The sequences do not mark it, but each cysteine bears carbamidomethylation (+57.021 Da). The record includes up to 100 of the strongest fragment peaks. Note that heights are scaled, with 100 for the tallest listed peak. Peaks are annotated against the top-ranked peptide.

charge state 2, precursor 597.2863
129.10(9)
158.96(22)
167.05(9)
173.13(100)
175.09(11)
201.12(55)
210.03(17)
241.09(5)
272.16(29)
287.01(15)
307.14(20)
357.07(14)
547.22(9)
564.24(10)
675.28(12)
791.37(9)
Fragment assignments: {"y2": 307.14, "y4": 564.24, "y6": 791.37, "b2": 201.12, "b3": 272.16, "y1-H2O": 129.10, "y4-NH3": 547.22, "y5-NH3": 675.28, "a2": 173.13}
ID: SLAMVQQECK
P(correct): 99%
PTMs: only the fixed ones | Molecular formula: C48H84N14O17S2 | Calculated monoisotopic mass: 1192.5580 Da | Precursor error: +0.0 ppm | Backbone bonds with an ion: 5 of 9 | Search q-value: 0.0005 | Source protein: Afamin (Afm, P36953) | Species: Rattus norvegicus | Precursor neutral mass: 1192.558 Da

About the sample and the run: Origin (species): Rattus norvegicus. The sample: method: nanoLC-MS/MS, data-dependent acquisition, label-free. Protease for the digest: trypsin.